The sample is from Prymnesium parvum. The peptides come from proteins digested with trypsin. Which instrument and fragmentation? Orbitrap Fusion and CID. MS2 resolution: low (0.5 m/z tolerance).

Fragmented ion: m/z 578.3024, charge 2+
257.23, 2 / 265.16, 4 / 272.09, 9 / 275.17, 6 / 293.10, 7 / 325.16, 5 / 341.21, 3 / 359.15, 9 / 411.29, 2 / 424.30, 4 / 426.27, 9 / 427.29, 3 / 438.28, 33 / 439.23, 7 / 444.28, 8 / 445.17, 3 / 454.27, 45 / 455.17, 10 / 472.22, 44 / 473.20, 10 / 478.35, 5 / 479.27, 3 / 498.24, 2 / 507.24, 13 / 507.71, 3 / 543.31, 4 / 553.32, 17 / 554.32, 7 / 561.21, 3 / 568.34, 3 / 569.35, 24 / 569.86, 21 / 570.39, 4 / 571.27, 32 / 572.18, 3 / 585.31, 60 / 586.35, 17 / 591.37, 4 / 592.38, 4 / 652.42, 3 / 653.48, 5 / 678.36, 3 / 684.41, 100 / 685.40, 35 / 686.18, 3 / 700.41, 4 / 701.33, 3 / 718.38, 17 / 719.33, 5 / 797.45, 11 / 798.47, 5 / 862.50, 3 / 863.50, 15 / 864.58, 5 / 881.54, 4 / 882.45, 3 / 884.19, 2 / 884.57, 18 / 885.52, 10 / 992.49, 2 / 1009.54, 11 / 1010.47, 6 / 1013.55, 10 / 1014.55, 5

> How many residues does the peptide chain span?
Residues: 10.

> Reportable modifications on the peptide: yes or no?
Negative.

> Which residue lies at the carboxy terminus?
It is lysine (K).

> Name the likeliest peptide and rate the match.
AAESIVFYQK 99%

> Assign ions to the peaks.
275.17 -> y2, 438.28 -> y3, 585.31 -> y4, 684.41 -> y5, 797.45 -> y6, 884.57 -> y7, 1013.55 -> y8, 507.24 -> y8^2+, 272.09 -> b3, 359.15 -> b4, 472.22 -> b5, 571.27 -> b6, 718.38 -> b7, 881.54 -> b8, 1009.54 -> b9, 257.23 -> y2-18, 568.34 -> y4-17, 341.21 -> b4-18, 454.27 -> b5-18, 553.32 -> b6-18, 700.41 -> b7-18, 863.50 -> b8-18, 992.49 -> b9-17, 444.28 -> a5, 569.35 -> parent-18^2+, 439.23 -> y3 iso1, 455.17 -> b5-18 iso1, 473.20 -> b5 iso1, 554.32 -> b6-18 iso1, 572.18 -> b6 iso1, 586.35 -> y4 iso1, 685.40 -> y5 iso1, 719.33 -> b7 iso1, 798.47 -> y6 iso1, 864.58 -> b8-18 iso1, 882.45 -> b8 iso1, 885.52 -> y7 iso1, 1010.47 -> b9 iso1, 1014.55 -> y8 iso1

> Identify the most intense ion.
The ion y5 accounts for m/z 684.41: the last 5 residues (VFYQK), charge 1+.

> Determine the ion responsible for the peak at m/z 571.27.
m/z 571.27: b6, the first 6 residues (AAESIV), charge 1+.

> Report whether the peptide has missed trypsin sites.
Zero missed sites.

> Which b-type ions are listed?
b3, b4, b5, b6, b7, b8 and b9.